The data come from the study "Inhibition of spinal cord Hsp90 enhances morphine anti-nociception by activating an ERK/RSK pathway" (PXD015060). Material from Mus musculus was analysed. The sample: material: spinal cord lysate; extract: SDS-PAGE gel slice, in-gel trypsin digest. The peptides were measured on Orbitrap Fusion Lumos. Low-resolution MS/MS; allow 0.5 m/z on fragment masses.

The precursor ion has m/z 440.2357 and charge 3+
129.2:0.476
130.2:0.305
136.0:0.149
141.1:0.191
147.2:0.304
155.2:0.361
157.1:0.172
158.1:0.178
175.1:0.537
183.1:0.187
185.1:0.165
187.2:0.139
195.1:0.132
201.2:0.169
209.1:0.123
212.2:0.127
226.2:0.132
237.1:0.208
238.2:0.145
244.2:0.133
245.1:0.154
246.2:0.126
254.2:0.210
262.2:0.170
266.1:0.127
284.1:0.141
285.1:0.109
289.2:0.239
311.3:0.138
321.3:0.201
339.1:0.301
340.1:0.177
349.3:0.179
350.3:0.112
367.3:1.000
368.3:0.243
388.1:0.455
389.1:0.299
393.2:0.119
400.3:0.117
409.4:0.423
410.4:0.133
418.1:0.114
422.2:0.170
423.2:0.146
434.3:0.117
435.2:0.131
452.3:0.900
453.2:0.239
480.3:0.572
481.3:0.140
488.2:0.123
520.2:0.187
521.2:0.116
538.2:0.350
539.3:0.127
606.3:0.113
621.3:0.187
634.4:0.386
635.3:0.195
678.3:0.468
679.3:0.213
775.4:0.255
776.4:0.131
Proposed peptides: {"RPIIPGM[Oxidation]EFSR": "confident"}
Mods: oxidation on M7
Formula: C58H95N17O16S
Calculated mass: 1317.6863 Da
Precursor error: -0.8 ppm
Cleavages seen: 9 of 10
Protein match: Sphingosine 1-phosphate receptor 1 (S1pr1, O08530)
Location: 342-352
Measured neutral mass: 1317.685 Da
Labelled peaks:
129.2:0.476 = a1
130.2:0.305 = ?
136.0:0.149 = ?
141.1:0.191 = ?
147.2:0.304 = ?
155.2:0.361 = ?
157.1:0.172 = ?
158.1:0.178 = y1-NH3
175.1:0.537 = y1
183.1:0.187 = ?
185.1:0.165 = ?
187.2:0.139 = ?
195.1:0.132 = ?
201.2:0.169 = ?
209.1:0.123 = ?
212.2:0.127 = ?
226.2:0.132 = ?
237.1:0.208 = b2-NH3
238.2:0.145 = ?
244.2:0.133 = y2-H2O
245.1:0.154 = y2-NH3
246.2:0.126 = ?
254.2:0.210 = b2
262.2:0.170 = y2
266.1:0.127 = ?
284.1:0.141 = ?
285.1:0.109 = ?
289.2:0.239 = b5++
311.3:0.138 = ?
321.3:0.201 = ?
339.1:0.301 = a3
340.1:0.177 = ?
349.3:0.179 = b3-H2O
350.3:0.112 = ?
367.3:1.000 = b3
368.3:0.243 = b3 13C
388.1:0.455 = ?
389.1:0.299 = ?
393.2:0.119 = ?
400.3:0.117 = ?
409.4:0.423 = y3
410.4:0.133 = y3 13C
418.1:0.114 = ?
422.2:0.170 = ?
423.2:0.146 = ?
434.3:0.117 = ?
435.2:0.131 = ?
452.3:0.900 = ?
453.2:0.239 = ?
480.3:0.572 = b4
481.3:0.140 = b4 13C
488.2:0.123 = ?
520.2:0.187 = ?
521.2:0.116 = ?
538.2:0.350 = y4
539.3:0.127 = y4 13C
606.3:0.113 = ?
621.3:0.187 = ?
634.4:0.386 = b6
635.3:0.195 = b6 13C
678.3:0.468 = ?
679.3:0.213 = ?
775.4:0.255 = ?
776.4:0.131 = ?